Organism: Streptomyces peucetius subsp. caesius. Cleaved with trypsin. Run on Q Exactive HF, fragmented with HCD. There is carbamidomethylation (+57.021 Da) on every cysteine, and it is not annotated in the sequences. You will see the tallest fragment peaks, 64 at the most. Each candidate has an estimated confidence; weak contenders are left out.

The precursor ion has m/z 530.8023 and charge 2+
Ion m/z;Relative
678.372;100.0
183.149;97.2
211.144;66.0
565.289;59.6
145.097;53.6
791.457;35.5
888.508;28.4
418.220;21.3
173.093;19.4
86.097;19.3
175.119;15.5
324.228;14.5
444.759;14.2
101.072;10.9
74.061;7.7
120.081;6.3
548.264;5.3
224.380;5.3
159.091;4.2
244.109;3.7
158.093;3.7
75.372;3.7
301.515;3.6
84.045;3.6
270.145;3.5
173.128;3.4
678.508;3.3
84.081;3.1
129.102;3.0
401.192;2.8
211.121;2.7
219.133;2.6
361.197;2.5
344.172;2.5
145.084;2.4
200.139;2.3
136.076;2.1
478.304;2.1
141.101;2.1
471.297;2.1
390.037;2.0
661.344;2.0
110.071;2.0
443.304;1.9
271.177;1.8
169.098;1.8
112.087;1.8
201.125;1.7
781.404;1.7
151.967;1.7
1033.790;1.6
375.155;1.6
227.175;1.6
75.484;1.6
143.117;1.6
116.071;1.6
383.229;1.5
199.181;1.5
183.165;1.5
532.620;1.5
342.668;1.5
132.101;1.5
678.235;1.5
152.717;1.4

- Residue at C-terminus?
  Arginine, i.e. R.

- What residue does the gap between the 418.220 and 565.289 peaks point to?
  Observed difference: 147.069. Matching residue: phenylalanine (F). Residue mass: 147.068.

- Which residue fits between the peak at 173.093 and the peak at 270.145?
  The step is 97.052; proline (P) has residue mass 97.053 and matches it.

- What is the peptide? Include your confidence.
  1) TAPLLFGWR | 0.99

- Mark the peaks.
  a1 74.061, immonium L/I 86.097, immonium R-NH3 112.087, immonium F 120.081, int(AP-CO) 141.101, a2 145.097, y1-NH3 158.093, immonium W 159.091, int(AP) 169.098, b2 173.093, y1 175.119, int(PL-CO) 183.149, int(LL-CO) 199.181, int(PL) 211.144, int(LL) 227.175, int(GW) 244.109, b3 270.145, int(PLL) 324.228, y2-NH3 344.172, y2 361.197, b4 383.229, y3-NH3 401.192, y3 418.220, y7²⁺ 444.759, int(PLLF) 471.297, b5-H2O 478.304, y4-NH3 548.264, y4 565.289, y5-NH3 661.344, y5 678.372, y6 791.457, y7 888.508